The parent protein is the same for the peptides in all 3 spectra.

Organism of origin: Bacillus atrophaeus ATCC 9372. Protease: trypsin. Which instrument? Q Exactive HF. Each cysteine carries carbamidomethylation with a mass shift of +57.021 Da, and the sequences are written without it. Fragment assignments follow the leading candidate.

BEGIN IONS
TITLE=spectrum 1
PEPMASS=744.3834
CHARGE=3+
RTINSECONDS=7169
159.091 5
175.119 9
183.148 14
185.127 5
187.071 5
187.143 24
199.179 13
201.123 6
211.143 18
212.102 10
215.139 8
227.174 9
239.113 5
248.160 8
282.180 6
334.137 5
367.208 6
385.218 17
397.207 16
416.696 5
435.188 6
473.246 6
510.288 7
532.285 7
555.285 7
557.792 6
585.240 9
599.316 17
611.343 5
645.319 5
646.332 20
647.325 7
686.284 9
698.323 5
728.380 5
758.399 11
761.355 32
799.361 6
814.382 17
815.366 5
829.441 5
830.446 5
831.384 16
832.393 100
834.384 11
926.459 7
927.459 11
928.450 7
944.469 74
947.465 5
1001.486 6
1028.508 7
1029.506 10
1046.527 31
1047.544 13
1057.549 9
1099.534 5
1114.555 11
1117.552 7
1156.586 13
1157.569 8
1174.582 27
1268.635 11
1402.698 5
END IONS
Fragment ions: 183.148 a2, 185.127 internal LA, 187.071 internal AD, 187.143 internal TI-28, 211.143 b2, 215.139 internal TI, 239.113 internal HT, 248.160 y2, 282.180 internal PLA, 334.137 internal FAD, 367.208 y3-18, 385.218 y3, 397.207 internal PLAD, 416.696 y7(2+), 435.188 internal ADTF, 473.246 y8(2+), 510.288 b5, 532.285 y4, 611.343 b6, 645.319 internal PLADTF, 646.332 y5, 758.399 b7, 761.355 y6, 814.382 y7-18, 815.366 y7-17, 829.441 b8, 830.446 b8 M+1, 832.393 y7, 926.459 b9-18, 927.459 y8-18, 928.450 y8-17, 944.469 b9, 1028.508 y9-18, 1029.506 y9-17, 1046.527 y9, 1057.549 b10, 1099.534 y10-18, 1117.552 y10, 1156.586 y11-18, 1157.569 y11-17, 1174.582 y11, 1268.635 b13-18, 1402.698 y13
Call: LPLADTFADIGATIADNFHTK - 98%

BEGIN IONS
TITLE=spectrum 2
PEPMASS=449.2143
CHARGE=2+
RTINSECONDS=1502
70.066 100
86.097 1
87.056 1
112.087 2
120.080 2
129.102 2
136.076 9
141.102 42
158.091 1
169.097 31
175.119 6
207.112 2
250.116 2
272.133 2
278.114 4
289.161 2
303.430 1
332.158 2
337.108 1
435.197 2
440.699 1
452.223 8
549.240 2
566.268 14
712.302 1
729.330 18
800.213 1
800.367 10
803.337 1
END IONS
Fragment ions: 70.066 immonium P, 87.056 immonium N, 112.087 immonium R-17, 136.076 immonium Y, 141.102 a2, 158.091 y1-17, 169.097 b2, 175.119 y1, 250.116 internal YN-28, 272.133 y2-17, 278.114 internal YN, 289.161 y2, 332.158 b3, 435.197 y3-17, 440.699 p-17(2+), 452.223 y3, 549.240 y4-17, 566.268 y4, 712.302 y5-17, 729.330 y5, 800.367 y6
Call: PAYNYNR - 99%

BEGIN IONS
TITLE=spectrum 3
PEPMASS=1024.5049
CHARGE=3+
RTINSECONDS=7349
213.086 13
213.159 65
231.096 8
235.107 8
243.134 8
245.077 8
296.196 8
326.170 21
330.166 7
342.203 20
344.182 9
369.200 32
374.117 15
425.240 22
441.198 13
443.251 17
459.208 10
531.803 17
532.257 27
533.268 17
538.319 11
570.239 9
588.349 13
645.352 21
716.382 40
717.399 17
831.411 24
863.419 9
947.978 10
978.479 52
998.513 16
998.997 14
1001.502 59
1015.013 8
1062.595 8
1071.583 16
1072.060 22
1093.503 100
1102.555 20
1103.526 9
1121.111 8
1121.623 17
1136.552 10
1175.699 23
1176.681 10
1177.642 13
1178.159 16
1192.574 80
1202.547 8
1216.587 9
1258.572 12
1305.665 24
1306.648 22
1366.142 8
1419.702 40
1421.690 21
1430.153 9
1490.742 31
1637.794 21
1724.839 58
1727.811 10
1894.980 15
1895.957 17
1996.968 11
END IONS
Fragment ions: 213.086 internal ET-18, 213.159 b2, 231.096 internal ET, 235.107 internal SF, 243.134 internal IE, 245.077 internal DE, 326.170 internal IET-18, 330.166 internal TLD, 342.203 b3, 344.182 internal IET, 369.200 y3, 374.117 internal DEE, 425.240 b4-18, 443.251 b4, 459.208 internal ETLD, 532.257 y4, 538.319 b5-18, 645.352 y5, 716.382 y6, 831.411 y7, 947.978 y17(2+), 978.479 y8, 998.513 y18(2+), 1093.503 y9, 1136.552 y20(2+), 1192.574 y10, 1216.587 b11-18, 1258.572 y22(2+), 1305.665 y11, 1419.702 y12, 1490.742 y13, 1637.794 y14, 1724.839 y15
Call: VIETLDEEFTGISFANLVDFDALYGHR - 99%

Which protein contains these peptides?
Phosphopentomutase (deoB, A0ABN3ZCT4).

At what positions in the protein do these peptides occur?
PAYNYNR (2-8), VIETLDEEFTGISFANLVDFDALYGHR (268-294), LPLADTFADIGATIADNFHTK (361-381).

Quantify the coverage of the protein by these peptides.
Coverage by residue: 55 of 394 (14%).